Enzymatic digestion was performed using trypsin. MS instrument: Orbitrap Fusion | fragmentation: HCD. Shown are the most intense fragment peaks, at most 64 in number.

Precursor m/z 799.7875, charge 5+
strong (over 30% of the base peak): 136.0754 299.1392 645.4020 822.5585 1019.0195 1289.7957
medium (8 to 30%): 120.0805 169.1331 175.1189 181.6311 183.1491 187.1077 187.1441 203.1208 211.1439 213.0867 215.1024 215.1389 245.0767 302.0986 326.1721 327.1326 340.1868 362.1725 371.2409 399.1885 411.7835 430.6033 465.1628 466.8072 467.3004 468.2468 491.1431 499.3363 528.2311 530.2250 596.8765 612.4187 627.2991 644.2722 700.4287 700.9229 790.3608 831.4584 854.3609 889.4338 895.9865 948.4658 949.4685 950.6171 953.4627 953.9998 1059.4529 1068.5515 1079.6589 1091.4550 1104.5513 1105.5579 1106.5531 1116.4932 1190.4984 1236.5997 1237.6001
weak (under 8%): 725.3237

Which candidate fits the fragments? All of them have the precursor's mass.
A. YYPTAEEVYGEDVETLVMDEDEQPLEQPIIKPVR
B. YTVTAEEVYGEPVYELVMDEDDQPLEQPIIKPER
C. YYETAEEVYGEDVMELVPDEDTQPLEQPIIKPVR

A, i.e. YYPTAEEVYGEDVETLVMDEDEQPLEQPIIKPVR.

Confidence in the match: secure
Marked peaks:
* 136.0754 = immonium Y
* 175.1189 = y1
* 183.1491 = internal PL-28
* 187.1077 = internal DV-28
* 187.1441 = internal TL-28
* 211.1439 = internal PL
* 215.1024 = internal DV
* 215.1389 = internal TL
* 245.0767 = internal ED
* 299.1392 = a2
* 302.0986 = internal GED
* 327.1326 = b2
* 340.1868 = internal PLE
* 362.1725 = internal YPT
* 371.2409 = y3
* 399.1885 = internal PTAE
* 411.7835 = y7^2
* 430.6033 = y11^3
* 465.1628 = internal YGED
* 467.3004 = y8-17^2
* 468.2468 = internal EQPL
* 491.1431 = internal MDED
* 499.3363 = y4
* 528.2311 = internal PTAEE
* 596.8765 = y10^2
* 612.4187 = y5
* 627.2991 = internal PTAEEV
* 645.4020 = y11^2
* 700.4287 = y12-18^2
* 700.9229 = y12-17^2
* 725.3237 = b6
* 822.5585 = y7
* 831.4584 = y14^2
* 854.3609 = b7
* 895.9865 = y15^2
* 950.6171 = y8
* 1019.0195 = y17^2
* 1068.5515 = y18^2
* 1079.6589 = y9
* 1116.4932 = b9
* 1289.7957 = y11